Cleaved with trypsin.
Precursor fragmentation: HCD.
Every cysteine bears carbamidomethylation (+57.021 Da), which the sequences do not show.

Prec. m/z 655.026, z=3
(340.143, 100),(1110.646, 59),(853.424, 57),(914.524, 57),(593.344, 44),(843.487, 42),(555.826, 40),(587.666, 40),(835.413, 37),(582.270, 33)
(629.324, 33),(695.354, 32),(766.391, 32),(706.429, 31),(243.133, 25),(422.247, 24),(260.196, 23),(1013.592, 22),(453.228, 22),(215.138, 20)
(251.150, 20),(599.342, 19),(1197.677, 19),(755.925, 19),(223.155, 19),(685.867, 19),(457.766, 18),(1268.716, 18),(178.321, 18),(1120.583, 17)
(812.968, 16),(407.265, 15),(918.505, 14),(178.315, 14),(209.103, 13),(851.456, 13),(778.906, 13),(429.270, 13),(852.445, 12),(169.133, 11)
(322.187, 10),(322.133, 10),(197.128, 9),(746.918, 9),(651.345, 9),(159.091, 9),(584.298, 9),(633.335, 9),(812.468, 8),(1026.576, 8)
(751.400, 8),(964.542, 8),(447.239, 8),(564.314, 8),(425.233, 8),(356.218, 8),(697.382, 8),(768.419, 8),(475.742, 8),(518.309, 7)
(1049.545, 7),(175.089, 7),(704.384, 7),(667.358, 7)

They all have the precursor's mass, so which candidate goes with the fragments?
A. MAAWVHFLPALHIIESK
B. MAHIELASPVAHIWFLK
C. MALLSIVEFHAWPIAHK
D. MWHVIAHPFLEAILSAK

B
Looking at matched b and y ions, we get 0 for A, 29 for B, 0 for C and 0 for D.

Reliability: high, 99%
Annotated peaks: {"340.14": "b3", "1110.65": "y9", "853.42": "b8", "914.52": "y7", "593.34": "y4", "843.49": "y6", "555.83": "y9²⁺", "587.67": "y15³⁺", "835.41": "b8-H2O", "582.27": "b5", "629.32": "b12²⁺", "695.35": "b6", "766.39": "b7", "706.43": "y5", "243.13": "int(IE)", "422.25": "y6²⁺", "260.20": "y2", "1013.59": "y8", "453.23": "b4", "215.14": "int(IE-CO)", "251.15": "int(HI)", "599.34": "y10²⁺", "1197.68": "y10", "755.93": "y13²⁺", "223.16": "int(HI-CO)", "685.87": "b13²⁺", "457.77": "y7²⁺", "1268.72": "y11", "1120.58": "b11", "812.97": "y14²⁺ iso1", "407.27": "y3", "209.10": "int(AH)", "778.91": "b14²⁺", "852.45": "b15²⁺", "169.13": "int(PV-CO)", "322.19": "int(AHI)", "322.13": "b3-H2O", "197.13": "int(PV)", "746.92": "y13-H2O²⁺", "159.09": "immonium W", "584.30": "int(HIWF)", "812.47": "y14²⁺", "447.24": "int(IWF)", "425.23": "a4", "356.22": "int(IEL)", "475.74": "b9²⁺", "518.31": "int(PVAHI)", "1049.55": "b10", "175.09": "a2", "704.38": "int(PVAHIW)", "667.36": "a6"}